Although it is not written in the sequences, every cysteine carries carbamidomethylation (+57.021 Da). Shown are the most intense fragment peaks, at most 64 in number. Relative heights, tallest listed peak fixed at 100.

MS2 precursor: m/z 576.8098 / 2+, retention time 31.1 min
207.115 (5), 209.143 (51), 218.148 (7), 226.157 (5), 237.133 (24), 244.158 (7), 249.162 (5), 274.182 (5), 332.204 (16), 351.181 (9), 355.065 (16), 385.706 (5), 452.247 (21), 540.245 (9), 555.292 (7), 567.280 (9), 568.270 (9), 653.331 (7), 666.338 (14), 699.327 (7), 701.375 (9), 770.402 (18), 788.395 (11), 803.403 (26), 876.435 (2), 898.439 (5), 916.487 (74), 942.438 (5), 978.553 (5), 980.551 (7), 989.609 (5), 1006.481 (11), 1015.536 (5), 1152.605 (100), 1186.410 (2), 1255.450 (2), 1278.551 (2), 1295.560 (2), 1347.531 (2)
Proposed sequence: HVLHVDSFAK, 99%
Monoisotopic mass: 1151.6087 Da
Precursor mass error: -3.2 ppm
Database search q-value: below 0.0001
Observed mass: 1151.605 Da
Fragment matches: 1152.605 = precursor, 916.487 = y8, 209.143 = a2, 803.403 = y7, 237.133 = b2, 452.247 = y4, 770.402 = b7-H2O, 332.204 = b3-H2O, 666.338 = y6, 788.395 = b7, 351.181 = b6^2, 567.280 = y5, 701.375 = b6, 218.148 = y2, 385.706 = b7-H2O^2, 1015.536 = y9

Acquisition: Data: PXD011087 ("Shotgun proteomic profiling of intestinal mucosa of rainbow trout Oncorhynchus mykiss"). The sample was sourced from Oncorhynchus mykiss. Conditions of this sample: material: posterior intestinal mucosa; treatment: mock exposure (sterile tryptic soya broth); time: 3 days post exposure; extract: FASP tryptic digest. Proteolysis was carried out with trypsin. The instrument in this experiment was TripleTOF 5600.